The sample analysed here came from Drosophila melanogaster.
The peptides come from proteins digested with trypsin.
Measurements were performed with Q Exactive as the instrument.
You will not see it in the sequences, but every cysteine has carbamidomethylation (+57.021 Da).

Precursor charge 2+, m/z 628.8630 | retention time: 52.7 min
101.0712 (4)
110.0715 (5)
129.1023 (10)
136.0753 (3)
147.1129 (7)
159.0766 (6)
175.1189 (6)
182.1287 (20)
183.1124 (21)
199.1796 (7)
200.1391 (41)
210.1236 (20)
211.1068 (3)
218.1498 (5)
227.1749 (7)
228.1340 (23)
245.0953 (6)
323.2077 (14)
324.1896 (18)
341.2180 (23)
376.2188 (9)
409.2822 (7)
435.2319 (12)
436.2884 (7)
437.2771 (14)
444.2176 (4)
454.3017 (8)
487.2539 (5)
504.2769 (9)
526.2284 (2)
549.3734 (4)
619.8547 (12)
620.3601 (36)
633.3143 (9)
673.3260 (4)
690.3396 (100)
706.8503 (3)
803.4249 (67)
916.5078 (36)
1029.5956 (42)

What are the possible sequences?
QVLLIGEQGTAK
P(correct): 99%

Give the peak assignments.
y1 (147.1129) | y2 (218.1498) | y4 (376.2188) | y5 (504.2769) | y6 (633.3143) | y7 (690.3396) | y8 (803.4249) | y9 (916.5078) | y10 (1029.5956) | b2 (228.1340) | b3 (341.2180) | b4 (454.3017) | y1-H2O (129.1023) | y5-NH3 (487.2539) | b2-H2O (210.1236) | b2-NH3 (211.1068) | b3-H2O (323.2077) | b3-NH3 (324.1896) | b4-H2O (436.2884) | b4-NH3 (437.2771) | b5-H2O (549.3734) | a1 (101.0712) | a2 (200.1391) | precursor-H2O^2 (619.8547) | GT internal (159.0766) | LL-CO internal (199.1796) | LL internal (227.1749)

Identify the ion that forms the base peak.
That's y7 at m/z 690.3396, in other words the last 7 residues (GEQGTAK), charge 1+.